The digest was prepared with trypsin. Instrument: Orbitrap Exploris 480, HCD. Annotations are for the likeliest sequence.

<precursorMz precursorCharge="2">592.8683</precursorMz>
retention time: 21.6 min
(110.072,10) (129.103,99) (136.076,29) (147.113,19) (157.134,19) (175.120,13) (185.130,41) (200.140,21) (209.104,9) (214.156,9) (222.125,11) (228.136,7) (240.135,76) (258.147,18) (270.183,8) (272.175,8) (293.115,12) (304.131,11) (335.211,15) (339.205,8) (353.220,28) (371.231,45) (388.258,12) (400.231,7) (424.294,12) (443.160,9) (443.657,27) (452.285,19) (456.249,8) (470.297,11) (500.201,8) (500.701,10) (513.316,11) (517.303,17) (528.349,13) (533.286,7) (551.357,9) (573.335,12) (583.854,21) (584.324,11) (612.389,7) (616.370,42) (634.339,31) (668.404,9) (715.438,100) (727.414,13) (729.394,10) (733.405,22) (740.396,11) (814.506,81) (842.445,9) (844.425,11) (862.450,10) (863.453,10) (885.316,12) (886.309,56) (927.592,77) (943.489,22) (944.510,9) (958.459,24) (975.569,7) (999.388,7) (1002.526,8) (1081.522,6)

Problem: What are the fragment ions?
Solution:
y1: 147.11
y3: 388.26
y4: 517.30
y5: 616.37
y6: 715.44
y7: 814.51
y8: 927.59
y9 2+: 528.35
b2: 258.15
b3: 371.23
b4: 470.30
y1-H2O: 129.10
b2-H2O: 240.14
b3-H2O: 353.22
b4-H2O: 452.29
b5-H2O: 551.36
internal-VVEQ: 456.25

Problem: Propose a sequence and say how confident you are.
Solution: EKLVVVEQLK (very strong, 99%)

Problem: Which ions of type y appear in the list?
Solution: y1, y3, y4, y5, y6, y7, y8 and y9.